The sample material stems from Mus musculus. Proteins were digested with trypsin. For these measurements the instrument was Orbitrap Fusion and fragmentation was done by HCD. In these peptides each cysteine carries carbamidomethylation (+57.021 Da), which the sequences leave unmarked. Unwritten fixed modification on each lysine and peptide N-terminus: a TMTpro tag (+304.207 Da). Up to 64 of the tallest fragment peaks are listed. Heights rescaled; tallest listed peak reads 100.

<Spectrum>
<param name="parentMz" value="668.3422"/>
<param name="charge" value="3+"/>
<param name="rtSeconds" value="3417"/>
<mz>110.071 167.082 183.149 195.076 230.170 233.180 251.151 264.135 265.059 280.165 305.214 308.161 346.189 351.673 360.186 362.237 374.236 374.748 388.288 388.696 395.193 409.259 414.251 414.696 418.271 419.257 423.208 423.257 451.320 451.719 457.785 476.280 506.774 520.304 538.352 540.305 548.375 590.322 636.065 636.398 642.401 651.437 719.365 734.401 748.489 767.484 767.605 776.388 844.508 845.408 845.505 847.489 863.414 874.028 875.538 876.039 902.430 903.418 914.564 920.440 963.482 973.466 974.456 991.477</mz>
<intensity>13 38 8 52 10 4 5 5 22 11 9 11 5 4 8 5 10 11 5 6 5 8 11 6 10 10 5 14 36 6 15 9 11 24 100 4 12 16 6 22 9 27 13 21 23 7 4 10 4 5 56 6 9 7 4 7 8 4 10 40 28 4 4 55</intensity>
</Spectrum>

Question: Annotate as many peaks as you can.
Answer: {"451.320": "y1", "538.352": "y2", "651.437": "y3", "748.489": "y4", "374.748": "y4^2", "506.774": "y6^2", "362.237": "b1", "476.280": "b2", "590.322": "b3", "719.365": "b4", "776.388": "b5", "863.414": "b6", "920.440": "b7", "991.477": "b8", "409.259": "y5-98^2", "914.564": "y6-98", "457.785": "y6-98^2", "845.408": "b6-18", "902.430": "b7-18", "903.418": "b7-17", "973.466": "b8-18", "974.456": "b8-17", "963.482": "a8", "265.059": "internal PS[+79.9663]", "305.214": "tag ion"}

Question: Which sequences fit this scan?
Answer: GNNEGSGAPS[+79.9663]PLSK
Est. probability: 0.99
Could also be: -